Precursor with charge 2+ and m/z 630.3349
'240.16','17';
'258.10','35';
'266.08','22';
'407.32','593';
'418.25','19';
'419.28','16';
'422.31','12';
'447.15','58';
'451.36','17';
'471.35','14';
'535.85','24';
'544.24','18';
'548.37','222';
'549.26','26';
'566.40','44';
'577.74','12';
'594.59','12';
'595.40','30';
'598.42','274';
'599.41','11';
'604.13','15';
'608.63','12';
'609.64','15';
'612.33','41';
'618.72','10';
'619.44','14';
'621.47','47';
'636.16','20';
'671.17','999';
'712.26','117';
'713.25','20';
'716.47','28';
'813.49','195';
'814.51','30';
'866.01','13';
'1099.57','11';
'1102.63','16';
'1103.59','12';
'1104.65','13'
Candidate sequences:
  [+42.0106]-M[+15.9949]EQPPAPK[+304.2071] (0.99)
Chemical formula: C49[13C]7H91N11[15N]2O17S
Calculated monoisotopic mass: 1258.6552 Da
Error: +0.0 ppm
Intensity explained: 45%
Bonds covered: 6 of 7
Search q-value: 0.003
From protein: Serine/threonine-protein kinase 3 (STK3, Q13188)
Taxon: Homo sapiens
Order not fixed by the main ion series: E2-Q3
Assignments: y5++ = 407.32; b3+ = 447.15; y1+ = 451.36; y7++ = 535.85; b4+ = 544.24; y2+ = 548.37; y2+ isotope = 549.26; y3+ = 619.44; p-H2O++ = 621.47; b6+ = 712.26; b6+ isotope = 713.25; y4+ = 716.47; y5+ = 813.49; y5+ isotope = 814.51

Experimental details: The sample is from Homo sapiens. Biotin-labelled proteins captured on streptavidin magnetic beads, eluted by boiling, digested, TMT labelled, peptides fractionated; LC-MS/MS on Q Exactive Orbitrap. Conditions of this sample: strain: HEK293; material: streptavidin pulldown of cell lysate; extract: biotinylated proteins (BASU proximity labelling, streptavidin enrichment); mixed conditions: ZIKV sfRNA-BoxB or control RNA motif, Zika virus or mock infection. The peptides come from proteins digested with trypsin. Run on Q Exactive HF, fragmented with CID. Fragments were measured at unit resolution, so match them within 0.5 m/z.